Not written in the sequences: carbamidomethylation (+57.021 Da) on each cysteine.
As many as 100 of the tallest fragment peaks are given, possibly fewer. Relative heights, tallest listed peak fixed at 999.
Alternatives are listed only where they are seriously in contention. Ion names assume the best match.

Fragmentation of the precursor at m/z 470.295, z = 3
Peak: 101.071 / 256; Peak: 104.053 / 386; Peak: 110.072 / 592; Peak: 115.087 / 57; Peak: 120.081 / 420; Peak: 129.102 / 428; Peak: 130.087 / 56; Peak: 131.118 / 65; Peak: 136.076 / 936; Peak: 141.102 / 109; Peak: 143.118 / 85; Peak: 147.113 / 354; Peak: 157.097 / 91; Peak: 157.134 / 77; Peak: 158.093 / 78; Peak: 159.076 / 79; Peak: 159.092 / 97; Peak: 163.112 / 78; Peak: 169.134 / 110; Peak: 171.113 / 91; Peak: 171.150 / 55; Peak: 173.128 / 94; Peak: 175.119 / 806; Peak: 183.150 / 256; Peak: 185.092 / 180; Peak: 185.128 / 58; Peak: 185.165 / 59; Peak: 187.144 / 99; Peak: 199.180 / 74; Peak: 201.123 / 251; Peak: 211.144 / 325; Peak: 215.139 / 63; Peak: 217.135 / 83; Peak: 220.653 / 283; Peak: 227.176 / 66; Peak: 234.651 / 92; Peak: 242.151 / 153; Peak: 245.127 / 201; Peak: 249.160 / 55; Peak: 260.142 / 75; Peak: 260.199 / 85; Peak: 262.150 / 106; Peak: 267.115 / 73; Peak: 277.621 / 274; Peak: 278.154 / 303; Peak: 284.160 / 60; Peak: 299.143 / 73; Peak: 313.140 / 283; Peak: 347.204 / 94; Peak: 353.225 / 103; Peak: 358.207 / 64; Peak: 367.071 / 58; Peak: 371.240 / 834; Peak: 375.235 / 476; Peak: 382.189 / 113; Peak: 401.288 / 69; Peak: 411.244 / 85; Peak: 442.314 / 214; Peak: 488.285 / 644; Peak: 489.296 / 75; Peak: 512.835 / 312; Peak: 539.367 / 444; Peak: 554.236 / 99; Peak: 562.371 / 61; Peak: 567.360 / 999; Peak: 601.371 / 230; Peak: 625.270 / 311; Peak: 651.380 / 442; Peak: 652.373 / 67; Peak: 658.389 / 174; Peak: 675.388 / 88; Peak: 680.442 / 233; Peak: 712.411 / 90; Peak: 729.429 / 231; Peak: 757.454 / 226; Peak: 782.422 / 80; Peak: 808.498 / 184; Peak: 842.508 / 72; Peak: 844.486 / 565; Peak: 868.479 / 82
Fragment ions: 147.113 (y1) | 278.154 (y2) | 488.285 (y4) | 601.371 (y5) | 729.429 (y6) | 842.508 (y7) | 371.240 (b3) | 234.651 (b4^2) | 567.360 (b5) | 680.442 (b6) | 808.498 (b7) | 129.102 (y1-18) | 130.087 (y1-17) | 260.142 (y2-18) | 712.411 (y6-17) | 353.225 (b3-18) | 539.367 (a5) | 101.071 (imm. Q) | 104.053 (imm. M)
Proposed peptide: RLTPVLQLPIMK [0.99]
PTMs: none
Elemental formula: C65H117N17O15S
Theoretical neutral mass: 1407.8636 Da
Explained intensity: 36%
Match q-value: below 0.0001
Taxon: Myxococcus xanthus

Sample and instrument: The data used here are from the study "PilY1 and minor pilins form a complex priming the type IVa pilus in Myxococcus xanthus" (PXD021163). The biological source of the sample is Myxococcus xanthus DK 1622. Sample details: strain: DK1622 derivative. Cleavage enzyme: trypsin. Mass spectrometer: Q Exactive.